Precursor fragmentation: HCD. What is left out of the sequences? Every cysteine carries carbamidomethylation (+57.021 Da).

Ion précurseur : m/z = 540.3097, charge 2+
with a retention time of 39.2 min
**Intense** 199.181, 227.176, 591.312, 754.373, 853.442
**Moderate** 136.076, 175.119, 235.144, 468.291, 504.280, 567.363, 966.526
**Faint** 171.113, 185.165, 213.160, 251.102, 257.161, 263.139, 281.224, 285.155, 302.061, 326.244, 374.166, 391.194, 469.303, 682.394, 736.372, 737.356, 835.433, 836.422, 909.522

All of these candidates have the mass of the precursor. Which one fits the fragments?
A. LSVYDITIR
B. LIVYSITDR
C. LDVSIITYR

Answer B: LIVYSITDR. Matched b and y ions per candidate: 2 for A, 9 for B and 2 for C.

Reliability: 0.99
Interpreted peaks:
175.119	y(1)
391.194	y(3)
504.280	y(4)
591.312	y(5)
754.373	y(6)
853.442	y(7)
966.526	y(8)
227.176	b(2)
326.244	b(3)
374.166	y(3)-NH3
835.433	y(7)-H2O
836.422	y(7)-NH3
199.181	a(2)
185.165	IV-CO internal
213.160	IV internal
235.144	VY-CO internal
251.102	YS internal
263.139	VY internal
136.076	Y immonium